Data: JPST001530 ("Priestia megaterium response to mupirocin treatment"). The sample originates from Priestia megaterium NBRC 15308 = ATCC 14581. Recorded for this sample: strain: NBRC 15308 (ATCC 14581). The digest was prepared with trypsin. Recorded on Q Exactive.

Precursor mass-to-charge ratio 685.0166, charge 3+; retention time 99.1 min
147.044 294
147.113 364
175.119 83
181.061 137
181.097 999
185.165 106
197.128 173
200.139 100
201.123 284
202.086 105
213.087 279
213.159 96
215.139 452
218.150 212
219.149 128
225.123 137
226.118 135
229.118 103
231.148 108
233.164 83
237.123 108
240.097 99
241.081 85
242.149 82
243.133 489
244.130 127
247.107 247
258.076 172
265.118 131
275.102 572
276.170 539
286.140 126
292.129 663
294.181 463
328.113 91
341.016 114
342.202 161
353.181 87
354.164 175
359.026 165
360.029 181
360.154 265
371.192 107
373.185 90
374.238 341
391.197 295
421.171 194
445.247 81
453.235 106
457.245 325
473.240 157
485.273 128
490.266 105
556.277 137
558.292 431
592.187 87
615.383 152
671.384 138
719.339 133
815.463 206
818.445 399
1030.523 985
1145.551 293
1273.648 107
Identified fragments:
147.113 → y1
294.181 → y2
457.245 → y3
558.292 → y4
818.445 → y6
1030.523 → y8
1145.551 → y9
1273.648 → y10
292.129 → b2
421.171 → b3
276.170 → y2-H2O
275.102 → b2-NH3
328.113 → internal-DPD
342.202 → internal-ELV
353.181 → internal-QEL-H2O
360.154 → internal-PDF
371.192 → internal-QEL
391.197 → internal-FKD
473.240 → internal-PDFL
490.266 → internal-VFKD
Peptide matches:
* YQELVFKDPDFLTYFK: 99%
PTMs: none
Molecular formula: C101H141N19O27
Theoretical neutral mass: 2052.0244 Da
Precursor error: +1.7 ppm
Intensity explained: 45%
Bond coverage: 10 of 15
Source protein: Phosphoenolpyruvate carboxylase (ppc, A0A0B6AKH4)
Protein positions: 707-722
Species: Priestia megaterium
Observed mass: 2052.028 Da